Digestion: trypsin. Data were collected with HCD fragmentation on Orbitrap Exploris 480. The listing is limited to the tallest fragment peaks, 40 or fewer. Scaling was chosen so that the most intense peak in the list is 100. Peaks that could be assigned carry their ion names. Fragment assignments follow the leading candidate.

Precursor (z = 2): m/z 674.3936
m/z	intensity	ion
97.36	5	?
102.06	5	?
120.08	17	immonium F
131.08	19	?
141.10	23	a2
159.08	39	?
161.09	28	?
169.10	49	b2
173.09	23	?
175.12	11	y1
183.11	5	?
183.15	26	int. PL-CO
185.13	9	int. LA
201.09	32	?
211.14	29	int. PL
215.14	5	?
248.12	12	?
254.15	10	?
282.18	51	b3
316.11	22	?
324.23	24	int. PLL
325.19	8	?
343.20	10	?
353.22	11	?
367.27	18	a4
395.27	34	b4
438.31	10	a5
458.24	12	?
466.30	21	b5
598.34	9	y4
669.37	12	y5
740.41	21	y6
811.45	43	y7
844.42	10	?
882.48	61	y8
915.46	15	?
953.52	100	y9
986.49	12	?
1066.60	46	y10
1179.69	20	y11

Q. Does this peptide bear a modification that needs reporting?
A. No modification to report.

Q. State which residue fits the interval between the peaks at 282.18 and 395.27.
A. The interval measures 113.09 and matches leucine or isoleucine (L/I), residue mass 113.08.

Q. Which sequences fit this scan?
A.
* APLLAAAAAYFLR	very strong, 99%

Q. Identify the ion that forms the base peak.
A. The signal at m/z 953.52 is annotated y9: the last 9 residues (AAAAAYFLR), charge 1+.

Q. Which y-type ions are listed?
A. y1, y4, y5, y6, y7, y8, y9, y10 and y11.

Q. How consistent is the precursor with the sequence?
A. The computed m/z is 674.3928; the error is therefore +1.2 ppm.